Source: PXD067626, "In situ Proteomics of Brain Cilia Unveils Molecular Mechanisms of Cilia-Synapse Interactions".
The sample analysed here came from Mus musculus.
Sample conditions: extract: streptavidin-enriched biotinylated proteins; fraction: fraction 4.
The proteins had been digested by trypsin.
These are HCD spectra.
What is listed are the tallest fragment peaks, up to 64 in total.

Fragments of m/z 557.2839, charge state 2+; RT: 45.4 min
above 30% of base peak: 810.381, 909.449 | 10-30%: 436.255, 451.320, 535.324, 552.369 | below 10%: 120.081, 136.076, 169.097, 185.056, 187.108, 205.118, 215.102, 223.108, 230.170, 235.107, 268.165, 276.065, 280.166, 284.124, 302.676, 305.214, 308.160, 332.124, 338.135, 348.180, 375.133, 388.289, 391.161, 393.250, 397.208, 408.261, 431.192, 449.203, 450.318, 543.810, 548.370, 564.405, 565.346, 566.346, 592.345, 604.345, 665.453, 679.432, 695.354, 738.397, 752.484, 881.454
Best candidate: [TMTpro]-MVC[Carbamidomethyl]DVVS, 0.95
Molecular formula: C40[13C]7H81N9[15N]2O15S2 | Intensity explained: 71% | Bonds covered: 5 of 6 | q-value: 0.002 | Species: Mus musculus
Interpreted peaks: y(2)-H2O = 187.108; y(2) = 205.118; internal DV = 215.102; internal C[Carbamidomethyl]D = 276.065; intact tag = 305.214; internal VC[Carbamidomethyl]D = 375.133; a(1) = 408.261; b(1) = 436.255; b(2) = 535.324; b(3) = 695.354; b(4) = 810.381; a(5) = 881.454; b(5) = 909.449